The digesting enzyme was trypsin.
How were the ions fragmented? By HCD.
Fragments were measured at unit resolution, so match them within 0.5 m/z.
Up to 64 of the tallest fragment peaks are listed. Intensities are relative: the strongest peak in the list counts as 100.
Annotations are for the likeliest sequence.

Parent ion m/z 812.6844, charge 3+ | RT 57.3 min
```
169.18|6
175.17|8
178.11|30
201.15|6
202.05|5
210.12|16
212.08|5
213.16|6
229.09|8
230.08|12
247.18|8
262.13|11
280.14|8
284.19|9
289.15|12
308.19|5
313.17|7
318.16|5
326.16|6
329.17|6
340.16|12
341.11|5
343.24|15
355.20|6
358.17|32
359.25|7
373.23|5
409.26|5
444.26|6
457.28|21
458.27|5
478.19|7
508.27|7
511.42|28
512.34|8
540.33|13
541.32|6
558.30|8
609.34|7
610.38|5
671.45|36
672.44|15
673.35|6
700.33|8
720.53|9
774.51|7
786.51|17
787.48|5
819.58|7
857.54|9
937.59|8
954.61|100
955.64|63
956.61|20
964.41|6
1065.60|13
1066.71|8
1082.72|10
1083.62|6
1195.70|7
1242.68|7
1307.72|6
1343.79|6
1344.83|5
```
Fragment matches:
* 175.17 = y1
* 343.24 = y3
* 511.42 = y5
* 671.45 = y6
* 786.51 = y7
* 857.54 = y8
* 954.61 = y9
* 1082.72 = y10
* 1242.68 = y11
* 1343.79 = y12
* 230.08 = b2
* 358.17 = b3
* 457.28 = b4
* 558.30 = b5
* 964.41 = b8
* 937.59 = y9-NH3
* 212.08 = b2-H2O
* 340.16 = b3-H2O
* 540.33 = b5-H2O
* 700.33 = b6-H2O
* 1065.60 = a9 or y10-NH3
* 359.25 = b3 M+1
* 458.27 = b4 M+1
* 512.34 = y5 M+1
* 787.48 = y7 M+1
* 955.64 = y9 M+1
* 1083.62 = y10 M+1
* 1344.83 = y12 M+1
Top hit: (+57.02)-DGQVTC(+57.02)FVETC(+57.02)QPADC(+57.02)PAPAR (confidence 0.55); or D(+57.02)GQVTC(+57.02)FVETC(+57.02)QPADC(+57.02)PAPAR (confidence 0.15); or another sequence or form (confidence 0.30)
Localization is not certain.